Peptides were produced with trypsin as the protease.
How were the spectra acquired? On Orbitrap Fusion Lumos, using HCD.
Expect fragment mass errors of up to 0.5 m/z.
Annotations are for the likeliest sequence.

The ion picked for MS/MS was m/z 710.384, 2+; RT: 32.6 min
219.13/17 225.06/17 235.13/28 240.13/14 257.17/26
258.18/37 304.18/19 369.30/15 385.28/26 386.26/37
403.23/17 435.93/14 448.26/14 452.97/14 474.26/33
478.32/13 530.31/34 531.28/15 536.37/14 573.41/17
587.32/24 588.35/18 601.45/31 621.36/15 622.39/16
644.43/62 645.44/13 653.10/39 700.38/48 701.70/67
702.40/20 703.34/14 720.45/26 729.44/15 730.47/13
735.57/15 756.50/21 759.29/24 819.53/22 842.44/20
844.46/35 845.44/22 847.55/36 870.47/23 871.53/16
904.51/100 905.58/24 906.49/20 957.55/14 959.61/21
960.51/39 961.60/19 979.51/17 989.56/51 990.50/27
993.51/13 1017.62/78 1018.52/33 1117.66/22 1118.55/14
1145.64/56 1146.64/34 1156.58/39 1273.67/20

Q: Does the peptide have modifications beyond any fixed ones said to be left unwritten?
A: Nope.

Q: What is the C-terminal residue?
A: Lysine (K)

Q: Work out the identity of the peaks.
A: 403.23 -> y3+, 573.41 -> y5+, 720.45 -> y6+, 653.10 -> y11++, 474.26 -> b4+, 587.32 -> b5+, 700.38 -> b6+, 847.55 -> b7+, 904.51 -> b8+, 452.97 -> b8++, 1017.62 -> b9+, 1145.64 -> b10+, 1273.67 -> b11+, 257.17 -> y2-H2O+, 258.18 -> y2-NH3+, 385.28 -> y3-H2O+, 386.26 -> y3-NH3+, 819.53 -> a7+, 1117.66 -> a10+, 701.70 -> precursor-H2O++, 905.58 -> b8+ iso1, 1018.52 -> b9+ iso1, 1146.64 -> b10+ iso1

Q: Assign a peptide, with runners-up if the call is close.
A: DRSDIIFGIQQK
Est. probability: 99%

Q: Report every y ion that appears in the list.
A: y3, y5, y6 and y11.

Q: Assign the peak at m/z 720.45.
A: m/z 720.45 is due to y6+, that is, the last 6 residues (FGIQQK), charge 1+.

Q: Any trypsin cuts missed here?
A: The count is 1, after R2.

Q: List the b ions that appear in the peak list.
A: b4, b5, b6, b7, b8, b9, b10 and b11.